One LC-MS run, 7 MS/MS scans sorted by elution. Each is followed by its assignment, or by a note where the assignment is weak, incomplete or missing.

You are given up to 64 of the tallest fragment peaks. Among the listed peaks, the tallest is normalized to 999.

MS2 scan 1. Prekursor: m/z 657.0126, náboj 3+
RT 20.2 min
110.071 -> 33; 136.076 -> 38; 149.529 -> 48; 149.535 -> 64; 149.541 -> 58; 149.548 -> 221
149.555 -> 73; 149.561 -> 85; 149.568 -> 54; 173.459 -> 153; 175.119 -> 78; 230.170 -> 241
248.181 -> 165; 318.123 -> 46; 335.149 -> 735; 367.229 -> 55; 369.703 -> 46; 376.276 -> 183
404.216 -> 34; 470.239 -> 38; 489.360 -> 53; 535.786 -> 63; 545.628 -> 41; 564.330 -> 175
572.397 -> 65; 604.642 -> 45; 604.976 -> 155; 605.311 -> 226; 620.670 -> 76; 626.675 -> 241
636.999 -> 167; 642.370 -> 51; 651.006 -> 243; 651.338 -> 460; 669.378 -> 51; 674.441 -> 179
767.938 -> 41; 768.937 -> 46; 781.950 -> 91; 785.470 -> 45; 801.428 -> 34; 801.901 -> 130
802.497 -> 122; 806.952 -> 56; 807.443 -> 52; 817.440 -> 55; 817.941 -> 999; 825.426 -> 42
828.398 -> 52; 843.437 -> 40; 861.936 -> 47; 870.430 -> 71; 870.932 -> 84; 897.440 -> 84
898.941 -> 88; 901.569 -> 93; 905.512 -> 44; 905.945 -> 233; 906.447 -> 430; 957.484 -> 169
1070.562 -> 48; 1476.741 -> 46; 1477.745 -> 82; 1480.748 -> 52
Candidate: (+229.16)-HFVGMLPEK(+229.16)DC(+57.02)R, carrying a sodium ion in place of a proton (+21.982 Da) at an undetermined site
Match confidence: 40%
Alternatives: n/a
Labelled peaks: 110.071 -> H immonium, 175.119 -> y1, 230.170 -> tag ion, 318.123 -> y2-NH3, 335.149 -> y2, 367.229 -> b1, 651.006 -> parent-H2O 3+, 651.338 -> parent-NH3 3+, 801.428 -> b5, 801.901 -> y11 2+, 817.941 -> b10 2+

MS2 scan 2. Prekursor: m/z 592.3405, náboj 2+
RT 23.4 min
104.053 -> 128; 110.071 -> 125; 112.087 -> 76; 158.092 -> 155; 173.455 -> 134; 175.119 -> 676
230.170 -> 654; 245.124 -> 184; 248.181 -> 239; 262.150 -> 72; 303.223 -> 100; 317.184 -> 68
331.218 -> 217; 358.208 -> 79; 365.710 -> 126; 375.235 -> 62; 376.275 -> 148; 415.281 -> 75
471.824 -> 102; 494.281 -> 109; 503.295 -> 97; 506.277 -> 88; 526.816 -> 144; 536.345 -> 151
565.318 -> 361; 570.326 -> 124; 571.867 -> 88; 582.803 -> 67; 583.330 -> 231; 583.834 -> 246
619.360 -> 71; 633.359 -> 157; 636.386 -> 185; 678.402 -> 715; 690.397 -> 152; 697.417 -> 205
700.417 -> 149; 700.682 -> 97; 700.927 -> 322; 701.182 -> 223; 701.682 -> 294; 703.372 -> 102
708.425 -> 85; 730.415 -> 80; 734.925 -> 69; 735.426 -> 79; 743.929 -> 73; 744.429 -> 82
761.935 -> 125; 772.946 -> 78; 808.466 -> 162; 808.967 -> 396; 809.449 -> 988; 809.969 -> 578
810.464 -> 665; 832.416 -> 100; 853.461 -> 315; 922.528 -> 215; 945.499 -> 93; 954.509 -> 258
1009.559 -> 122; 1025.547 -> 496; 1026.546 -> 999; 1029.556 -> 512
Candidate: (+229.16)-TYAIMISR
Match confidence: 99%
Alternatives: n/a
Labelled peaks: 104.053 -> M immonium, 112.087 -> R-NH3 immonium, 158.092 -> y1-NH3, 175.119 -> y1, 230.170 -> tag ion, 245.124 -> y2-NH3, 262.150 -> y2, 303.223 -> a1, 331.218 -> b1, 358.208 -> y3-NH3, 375.235 -> y3, 494.281 -> b2, 506.277 -> y4, 565.318 -> b3, 583.330 -> parent-H2O 2+, 583.834 -> parent-H2O 2+ M+1, 619.360 -> y5, 678.402 -> b4, 690.397 -> y6, 809.449 -> b5, 853.461 -> y7, 922.528 -> b6, 1009.559 -> b7

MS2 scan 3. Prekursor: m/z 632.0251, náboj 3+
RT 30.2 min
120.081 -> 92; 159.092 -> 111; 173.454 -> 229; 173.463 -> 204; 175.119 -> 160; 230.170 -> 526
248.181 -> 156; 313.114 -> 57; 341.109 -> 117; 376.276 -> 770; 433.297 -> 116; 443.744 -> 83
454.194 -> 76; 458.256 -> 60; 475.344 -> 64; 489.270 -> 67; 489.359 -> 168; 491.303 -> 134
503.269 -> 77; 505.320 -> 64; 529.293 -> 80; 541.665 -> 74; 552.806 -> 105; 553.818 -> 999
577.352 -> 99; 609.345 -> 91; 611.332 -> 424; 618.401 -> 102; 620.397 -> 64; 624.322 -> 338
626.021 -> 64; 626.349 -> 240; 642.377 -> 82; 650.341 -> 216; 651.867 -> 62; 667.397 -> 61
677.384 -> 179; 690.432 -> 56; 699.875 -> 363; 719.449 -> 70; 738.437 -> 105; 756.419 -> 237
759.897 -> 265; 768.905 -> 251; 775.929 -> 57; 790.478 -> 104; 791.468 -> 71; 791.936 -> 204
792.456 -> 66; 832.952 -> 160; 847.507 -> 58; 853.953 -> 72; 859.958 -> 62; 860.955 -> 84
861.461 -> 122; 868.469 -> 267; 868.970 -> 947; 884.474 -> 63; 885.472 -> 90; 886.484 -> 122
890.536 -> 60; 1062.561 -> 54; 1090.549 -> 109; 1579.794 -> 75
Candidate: no peptide assigned

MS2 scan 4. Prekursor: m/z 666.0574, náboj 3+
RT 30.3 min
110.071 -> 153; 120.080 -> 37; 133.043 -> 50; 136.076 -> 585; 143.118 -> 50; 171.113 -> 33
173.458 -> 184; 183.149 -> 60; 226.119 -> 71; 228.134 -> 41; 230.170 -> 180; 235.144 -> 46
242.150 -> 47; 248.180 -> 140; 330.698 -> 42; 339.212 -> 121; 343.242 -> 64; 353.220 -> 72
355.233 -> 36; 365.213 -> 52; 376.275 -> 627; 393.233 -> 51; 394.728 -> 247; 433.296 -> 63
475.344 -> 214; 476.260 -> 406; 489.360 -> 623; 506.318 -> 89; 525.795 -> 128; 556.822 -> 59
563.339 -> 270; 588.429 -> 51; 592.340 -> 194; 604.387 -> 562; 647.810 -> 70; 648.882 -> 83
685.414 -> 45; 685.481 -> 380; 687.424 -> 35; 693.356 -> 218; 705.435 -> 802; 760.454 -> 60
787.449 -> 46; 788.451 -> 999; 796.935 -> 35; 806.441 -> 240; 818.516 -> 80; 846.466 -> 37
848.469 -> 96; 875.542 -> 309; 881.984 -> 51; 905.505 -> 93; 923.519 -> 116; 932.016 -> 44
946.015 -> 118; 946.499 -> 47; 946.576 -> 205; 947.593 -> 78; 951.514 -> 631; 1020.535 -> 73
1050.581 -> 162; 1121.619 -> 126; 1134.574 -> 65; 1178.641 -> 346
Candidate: (+229.16)-YLGPQYVAGITN(+0.98)LK(+229.16)
Match confidence: 99%
Alternatives: n/a
Labelled peaks: 136.076 -> Y immonium, 143.118 -> internal LG-CO, 171.113 -> internal LG, 226.119 -> internal PQ, 228.134 -> internal VAG, 230.170 -> tag ion, 242.150 -> internal AGI, 353.220 -> y4 2+, 376.275 -> y1, 393.233 -> b1, 489.360 -> y2, 506.318 -> b2, 563.339 -> b3, 604.387 -> y3, 687.424 -> y4-H2O, 705.435 -> y4, 760.454 -> a5, 788.451 -> b5, 818.516 -> y5, 875.542 -> y6, 923.519 -> a6, 946.576 -> y7, 951.514 -> b6, 1050.581 -> b7, 1121.619 -> b8, 1178.641 -> b9

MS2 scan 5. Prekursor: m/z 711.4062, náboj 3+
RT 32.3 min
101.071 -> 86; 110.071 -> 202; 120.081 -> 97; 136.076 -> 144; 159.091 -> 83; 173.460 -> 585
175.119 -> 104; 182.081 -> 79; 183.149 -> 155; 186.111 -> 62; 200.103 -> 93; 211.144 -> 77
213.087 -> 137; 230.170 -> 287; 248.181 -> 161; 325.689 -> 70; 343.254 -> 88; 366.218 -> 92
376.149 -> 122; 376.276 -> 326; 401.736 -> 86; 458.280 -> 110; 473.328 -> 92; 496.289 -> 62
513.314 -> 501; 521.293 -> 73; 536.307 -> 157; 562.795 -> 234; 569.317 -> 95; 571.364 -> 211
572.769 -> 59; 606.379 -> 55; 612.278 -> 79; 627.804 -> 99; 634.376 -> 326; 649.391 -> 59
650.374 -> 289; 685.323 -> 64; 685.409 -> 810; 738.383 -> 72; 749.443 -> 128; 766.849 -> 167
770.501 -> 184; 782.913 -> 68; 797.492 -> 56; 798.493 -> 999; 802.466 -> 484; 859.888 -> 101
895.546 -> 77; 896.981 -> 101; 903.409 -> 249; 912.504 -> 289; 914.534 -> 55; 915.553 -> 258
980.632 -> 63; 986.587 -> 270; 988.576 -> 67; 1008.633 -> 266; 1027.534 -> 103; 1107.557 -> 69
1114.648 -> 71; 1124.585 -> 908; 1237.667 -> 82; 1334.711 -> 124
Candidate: (+229.16)-LLN(+0.98)NLPLPDYVHPQLR
Match confidence: 95%
Alternatives: n/a
Labelled peaks: 101.071 -> Q immonium, 110.071 -> H immonium, 136.076 -> Y immonium, 175.119 -> y1, 183.149 -> internal LP-CO, 211.144 -> internal LP, 213.087 -> internal PD, 230.170 -> tag ion, 325.689 -> y5 2+, 343.254 -> b1, 376.149 -> internal PDY, 496.289 -> y4-NH3, 513.314 -> y4, 562.795 -> y9 2+, 571.364 -> b3, 612.278 -> internal PDYVH, 650.374 -> y5, 685.409 -> b4, 749.443 -> y6, 770.501 -> a5, 798.493 -> b5, 895.546 -> b6, 912.504 -> y7, 980.632 -> a7, 1008.633 -> b7, 1027.534 -> y8, 1107.557 -> y9-NH3, 1124.585 -> y9, 1237.667 -> y10, 1334.711 -> y11

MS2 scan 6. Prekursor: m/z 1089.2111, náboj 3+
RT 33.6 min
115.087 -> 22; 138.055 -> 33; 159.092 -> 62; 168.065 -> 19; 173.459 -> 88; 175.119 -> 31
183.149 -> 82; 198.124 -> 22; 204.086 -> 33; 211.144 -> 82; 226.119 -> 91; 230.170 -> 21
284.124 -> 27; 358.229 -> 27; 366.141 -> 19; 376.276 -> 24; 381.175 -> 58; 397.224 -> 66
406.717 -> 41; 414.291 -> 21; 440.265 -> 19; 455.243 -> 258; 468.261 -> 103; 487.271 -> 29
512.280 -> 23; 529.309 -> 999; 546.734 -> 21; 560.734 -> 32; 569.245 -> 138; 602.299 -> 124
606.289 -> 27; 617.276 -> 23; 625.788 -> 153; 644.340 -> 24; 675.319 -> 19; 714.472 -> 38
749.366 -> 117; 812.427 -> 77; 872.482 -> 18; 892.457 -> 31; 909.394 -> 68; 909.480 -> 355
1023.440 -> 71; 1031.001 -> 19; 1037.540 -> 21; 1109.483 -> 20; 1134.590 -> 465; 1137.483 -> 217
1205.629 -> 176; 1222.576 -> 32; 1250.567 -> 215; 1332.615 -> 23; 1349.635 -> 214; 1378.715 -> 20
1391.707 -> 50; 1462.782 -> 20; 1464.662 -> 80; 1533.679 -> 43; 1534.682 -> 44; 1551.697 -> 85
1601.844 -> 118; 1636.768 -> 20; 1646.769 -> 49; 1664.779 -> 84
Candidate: (+229.16)-QEDFC(+57.02)NNLVN(+0.98)SLPLWAPQPPADPGSLR
Match confidence: 99%
Alternatives: n/a
Labelled peaks: 159.092 -> W immonium, 175.119 -> y1, 183.149 -> internal LP-CO, 198.124 -> internal PQ-CO, 211.144 -> internal LP, 226.119 -> internal PQ, 230.170 -> tag ion, 284.124 -> internal PAD, 358.229 -> b1, 381.175 -> internal PPAD, 397.224 -> internal PLW, 406.717 -> y8 2+, 455.243 -> y9 2+, 468.261 -> internal PLWA, 487.271 -> b2, 512.280 -> y5-NH3, 529.309 -> y5, 602.299 -> b3, 606.289 -> internal PQPPAD, 644.340 -> y6, 749.366 -> b4, 812.427 -> y8, 892.457 -> y9-NH3, 909.394 -> b5, 909.480 -> y9, 1023.440 -> b6, 1037.540 -> y10, 1109.483 -> a7, 1134.590 -> y11, 1137.483 -> b7, 1205.629 -> y12, 1222.576 -> a8, 1250.567 -> b8, 1332.615 -> b9-NH3, 1349.635 -> b9, 1391.707 -> y13, 1464.662 -> b10, 1533.679 -> b11-H2O, 1534.682 -> b11-H2O M+1, 1551.697 -> b11, 1601.844 -> y15, 1646.769 -> b12-H2O, 1664.779 -> b12

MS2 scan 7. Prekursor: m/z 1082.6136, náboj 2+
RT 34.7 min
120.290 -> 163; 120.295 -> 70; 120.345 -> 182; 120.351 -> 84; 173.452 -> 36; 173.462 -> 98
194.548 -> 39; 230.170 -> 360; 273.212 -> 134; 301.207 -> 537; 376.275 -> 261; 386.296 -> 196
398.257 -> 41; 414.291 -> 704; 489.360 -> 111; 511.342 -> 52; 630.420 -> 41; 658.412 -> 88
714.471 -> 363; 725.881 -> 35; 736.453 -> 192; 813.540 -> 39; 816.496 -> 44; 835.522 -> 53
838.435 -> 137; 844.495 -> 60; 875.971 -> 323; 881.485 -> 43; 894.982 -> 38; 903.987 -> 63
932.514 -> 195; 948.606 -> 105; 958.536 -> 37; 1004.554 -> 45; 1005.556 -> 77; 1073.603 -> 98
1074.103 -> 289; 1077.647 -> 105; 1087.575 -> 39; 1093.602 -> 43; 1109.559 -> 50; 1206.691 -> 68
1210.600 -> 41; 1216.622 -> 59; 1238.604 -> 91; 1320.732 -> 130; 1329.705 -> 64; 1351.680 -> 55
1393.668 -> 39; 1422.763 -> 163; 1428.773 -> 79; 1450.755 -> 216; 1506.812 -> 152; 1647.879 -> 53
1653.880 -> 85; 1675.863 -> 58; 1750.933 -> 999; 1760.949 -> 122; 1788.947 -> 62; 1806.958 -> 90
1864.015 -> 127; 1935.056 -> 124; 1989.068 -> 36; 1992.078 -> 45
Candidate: (+229.16)-ALPFWNEEIVPQIK(+229.16) plus a sodium ion in place of a proton (+21.982 Da), site not determined
Match confidence: 90%
Alternatives: n/a
Labelled peaks: 230.170 -> tag ion, 273.212 -> a1, 301.207 -> b1, 376.275 -> y1, 386.296 -> a2, 414.291 -> b2, 489.360 -> y2, 511.342 -> b3, 630.420 -> a4, 658.412 -> b4, 714.471 -> y4, 813.540 -> y5, 816.496 -> a5, 844.495 -> b5, 875.971 -> y12 2+, 932.514 -> y13 2+, 958.536 -> b6, 1073.603 -> parent-H2O 2+, 1074.103 -> parent-NH3 2+, 1077.647 -> y7, 1087.575 -> b7, 1206.691 -> y8, 1210.600 -> a8, 1238.604 -> b8, 1320.732 -> y9, 1351.680 -> b9, 1422.763 -> a10, 1450.755 -> b10, 1506.812 -> y10, 1647.879 -> a12, 1653.880 -> y11, 1675.863 -> b12, 1750.933 -> y12, 1760.949 -> a13, 1788.947 -> b13, 1864.015 -> y13

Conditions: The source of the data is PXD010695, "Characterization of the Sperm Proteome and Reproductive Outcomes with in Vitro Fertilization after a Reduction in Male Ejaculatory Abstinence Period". Sample: Homo sapiens. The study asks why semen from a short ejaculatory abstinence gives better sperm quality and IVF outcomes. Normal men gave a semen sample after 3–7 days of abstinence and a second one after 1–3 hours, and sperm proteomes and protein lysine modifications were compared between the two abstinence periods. Sample details: material: sperm from semen; clinical group: normal. Digested with trypsin. The measurements used Orbitrap Fusion as the mass spectrometer and HCD for fragmentation.